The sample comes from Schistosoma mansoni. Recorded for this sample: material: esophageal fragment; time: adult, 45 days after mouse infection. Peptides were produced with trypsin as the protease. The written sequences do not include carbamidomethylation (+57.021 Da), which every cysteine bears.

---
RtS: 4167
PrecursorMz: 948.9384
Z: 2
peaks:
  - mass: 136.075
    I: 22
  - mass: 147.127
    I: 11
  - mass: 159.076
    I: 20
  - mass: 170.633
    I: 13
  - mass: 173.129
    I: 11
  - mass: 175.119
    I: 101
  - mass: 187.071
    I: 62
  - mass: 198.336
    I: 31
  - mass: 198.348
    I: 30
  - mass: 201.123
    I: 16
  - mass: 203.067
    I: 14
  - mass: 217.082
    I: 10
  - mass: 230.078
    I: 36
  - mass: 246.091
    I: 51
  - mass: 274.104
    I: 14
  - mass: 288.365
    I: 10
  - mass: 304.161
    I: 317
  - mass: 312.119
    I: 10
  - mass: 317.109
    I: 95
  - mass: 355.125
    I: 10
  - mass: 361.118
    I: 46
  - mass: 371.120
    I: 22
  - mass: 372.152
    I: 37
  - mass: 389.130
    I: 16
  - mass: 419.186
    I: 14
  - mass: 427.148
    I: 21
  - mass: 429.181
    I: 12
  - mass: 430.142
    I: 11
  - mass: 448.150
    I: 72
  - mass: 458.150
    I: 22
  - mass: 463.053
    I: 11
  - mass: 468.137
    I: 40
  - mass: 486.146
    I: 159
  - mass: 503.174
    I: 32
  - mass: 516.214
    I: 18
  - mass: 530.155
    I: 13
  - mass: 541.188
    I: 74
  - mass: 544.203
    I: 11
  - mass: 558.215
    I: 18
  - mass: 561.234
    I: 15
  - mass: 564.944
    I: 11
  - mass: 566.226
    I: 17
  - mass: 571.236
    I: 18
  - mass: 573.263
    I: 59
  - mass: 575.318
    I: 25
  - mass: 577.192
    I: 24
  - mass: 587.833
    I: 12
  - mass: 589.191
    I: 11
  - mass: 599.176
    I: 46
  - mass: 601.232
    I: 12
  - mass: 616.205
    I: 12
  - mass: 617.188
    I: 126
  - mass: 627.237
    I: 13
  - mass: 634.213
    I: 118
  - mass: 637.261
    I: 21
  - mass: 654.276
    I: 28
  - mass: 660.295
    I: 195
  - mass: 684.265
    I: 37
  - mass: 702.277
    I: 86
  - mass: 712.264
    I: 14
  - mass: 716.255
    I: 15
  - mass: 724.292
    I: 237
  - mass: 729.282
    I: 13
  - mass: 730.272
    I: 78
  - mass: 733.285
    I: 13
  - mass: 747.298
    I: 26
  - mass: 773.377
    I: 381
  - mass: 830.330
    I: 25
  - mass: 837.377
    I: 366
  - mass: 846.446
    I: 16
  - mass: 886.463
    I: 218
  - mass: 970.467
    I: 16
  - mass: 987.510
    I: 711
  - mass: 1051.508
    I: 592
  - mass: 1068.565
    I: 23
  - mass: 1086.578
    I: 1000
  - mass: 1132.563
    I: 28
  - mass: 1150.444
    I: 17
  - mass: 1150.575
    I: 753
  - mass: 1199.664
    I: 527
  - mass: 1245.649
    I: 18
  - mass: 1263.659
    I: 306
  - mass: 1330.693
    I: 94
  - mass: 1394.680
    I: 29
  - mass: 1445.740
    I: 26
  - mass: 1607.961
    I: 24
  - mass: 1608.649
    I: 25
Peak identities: 159.076: a2; 173.129: internal-VT-CO; 175.119: y1; 187.071: b2; 201.123: internal-VT; 203.067: internal-SD; 217.082: internal-ES; 230.078: internal-DN; 246.091: internal-NM; 274.104: b3; 304.161: y2; 317.109: internal-SDN; 361.118: internal-DNM; 371.120: b4-H2O; 389.130: b4; 419.186: y3; 448.150: internal-SDNM; 486.146: b5-NH3; 503.174: b5; 566.226: y4; 573.263: y5-CH4SO; 616.205: b6-H2O; 617.188: b6-NH3; 634.213: b6; 637.261: y5; 660.295: y6-CH4SO; 724.292: y6; 729.282: b7-H2O; 730.272: b7-NH3; 747.298: b7; 773.377: y7-CH4SO; 837.377: y7; 886.463: y8-CH4SO; 987.510: y9-CH4SO; 1051.508: y9; 1086.578: y10-CH4SO; 1132.563: y10-H2O; 1150.575: y10; 1199.664: y11-CH4SO; 1245.649: y11-H2O; 1263.659: y11
Best candidate: GESDNMIVTILSAM(+15.99)DER, very strong, 99%
Calculated mass: 1895.8605 Da | Bonds covered: 14 of 16 | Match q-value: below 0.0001 | From protein: Eukaryotic translation initiation factor 5A (G4VDD2) | Location: 133-149 | Taxon: Schistosoma mansoni | Neutral mass: 1895.862 Da | Order taken from the database: G1-E2, T9-I10